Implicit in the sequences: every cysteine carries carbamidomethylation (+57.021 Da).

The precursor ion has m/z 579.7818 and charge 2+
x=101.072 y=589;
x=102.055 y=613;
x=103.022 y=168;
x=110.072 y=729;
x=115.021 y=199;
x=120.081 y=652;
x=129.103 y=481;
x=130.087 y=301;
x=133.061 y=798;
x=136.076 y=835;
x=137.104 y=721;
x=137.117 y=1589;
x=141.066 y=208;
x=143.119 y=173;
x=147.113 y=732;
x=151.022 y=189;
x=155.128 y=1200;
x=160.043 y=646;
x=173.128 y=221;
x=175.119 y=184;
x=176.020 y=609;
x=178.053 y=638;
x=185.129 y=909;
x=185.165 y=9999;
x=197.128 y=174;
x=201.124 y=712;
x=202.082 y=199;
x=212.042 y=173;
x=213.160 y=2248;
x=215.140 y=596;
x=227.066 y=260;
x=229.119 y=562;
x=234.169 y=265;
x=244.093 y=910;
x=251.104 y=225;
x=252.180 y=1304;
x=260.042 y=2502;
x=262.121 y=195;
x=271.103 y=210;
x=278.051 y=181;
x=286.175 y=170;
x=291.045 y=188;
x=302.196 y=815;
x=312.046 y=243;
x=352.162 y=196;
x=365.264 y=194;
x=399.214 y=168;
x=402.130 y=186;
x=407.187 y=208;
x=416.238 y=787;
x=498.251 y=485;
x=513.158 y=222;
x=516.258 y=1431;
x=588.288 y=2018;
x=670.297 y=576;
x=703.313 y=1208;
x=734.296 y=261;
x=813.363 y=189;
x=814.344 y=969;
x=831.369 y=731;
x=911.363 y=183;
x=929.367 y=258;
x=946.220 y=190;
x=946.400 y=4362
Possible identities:
* VIDQDGDNFK[Label:13C(6)15N(2)] (prob. 99%)
Elemental formula: C43[13C]6H75N11[15N]2O19
Measured neutral mass: 1157.549 Da
Order taken from the database: V1-I2, G6-D7
Peak annotations:
101.072 → Imm-Q
120.081 → Imm-F
137.117 → y1-H2O
155.128 → y1
185.165 → a2
201.124 → int ID-CO
213.160 → b2
229.119 → int ID
244.093 → int DQ
262.121 → int NF
302.196 → y2
352.162 → y6^2+
399.214 → y3-NH3
407.187 → y7-H2O^2+
416.238 → y3
588.288 → y5
703.313 → y6
813.363 → y7-H2O
814.344 → y7-NH3
831.369 → y7
929.367 → y8-NH3
946.400 → y8

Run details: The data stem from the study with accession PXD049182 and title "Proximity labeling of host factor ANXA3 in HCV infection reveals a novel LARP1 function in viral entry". SILAC-labeled Huh7.5 cells, biotin labeling, streptavidin pull-down of mixed light/heavy lysates, SDS-PAGE and in-gel trypsin digestion; nanoAcquity C18 60 min gradient, Q Exactive DDA top15 HCD. The peptides come from proteins digested with trypsin. Acquisition: HCD on Q Exactive.